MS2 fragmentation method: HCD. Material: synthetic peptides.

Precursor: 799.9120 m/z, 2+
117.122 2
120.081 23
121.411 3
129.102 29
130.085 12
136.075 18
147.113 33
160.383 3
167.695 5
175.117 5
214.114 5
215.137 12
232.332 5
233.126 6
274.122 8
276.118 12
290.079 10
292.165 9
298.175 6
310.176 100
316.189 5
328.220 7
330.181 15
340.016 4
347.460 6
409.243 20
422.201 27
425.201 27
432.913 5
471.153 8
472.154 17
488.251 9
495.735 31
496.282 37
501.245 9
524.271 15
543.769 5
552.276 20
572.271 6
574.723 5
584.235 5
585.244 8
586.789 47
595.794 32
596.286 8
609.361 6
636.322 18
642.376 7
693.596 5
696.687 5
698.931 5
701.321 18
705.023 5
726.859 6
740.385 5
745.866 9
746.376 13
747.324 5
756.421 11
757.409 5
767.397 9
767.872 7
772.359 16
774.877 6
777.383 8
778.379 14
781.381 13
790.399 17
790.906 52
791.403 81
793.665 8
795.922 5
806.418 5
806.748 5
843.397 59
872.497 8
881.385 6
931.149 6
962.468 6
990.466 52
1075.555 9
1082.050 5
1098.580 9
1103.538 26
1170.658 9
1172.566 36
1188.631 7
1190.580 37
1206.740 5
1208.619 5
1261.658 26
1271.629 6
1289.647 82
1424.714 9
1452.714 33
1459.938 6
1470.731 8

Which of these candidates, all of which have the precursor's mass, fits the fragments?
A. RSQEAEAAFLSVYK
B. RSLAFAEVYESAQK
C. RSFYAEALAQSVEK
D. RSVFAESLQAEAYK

The answer is A. b and y ion matches: 22 for A, 3 for B, 4 for C and 6 for D.

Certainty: secure
Fragment matches: 120.081 (imm F) | 129.102 (y1-H2O) | 130.085 (y1-NH3) | 136.075 (imm Y) | 147.113 (y1) | 292.165 (y2-H2O) | 310.176 (y2) | 409.243 (y3) | 422.201 (b8 2+) | 495.735 (b9 2+) | 496.282 (y4) | 501.245 (b4) | 543.769 (b10-NH3 2+) | 552.276 (b10 2+) | 572.271 (b5) | 586.789 (b11-H2O 2+) | 595.794 (b11 2+) | 609.361 (y5) | 636.322 (b12-H2O 2+) | 701.321 (b6) | 726.859 (b13 2+) | 756.421 (y6) | 772.359 (b7) | 790.906 (parent-H2O 2+) | 791.403 (parent-NH3 2+) | 843.397 (b8) | 962.468 (a9) | 990.466 (b9) | 1075.555 (a10) | 1098.580 (y10) | 1103.538 (b10) | 1172.566 (b11-H2O) | 1190.580 (b11) | 1261.658 (a12) | 1271.629 (b12-H2O) | 1289.647 (b12) | 1424.714 (y13-H2O) | 1452.714 (b13)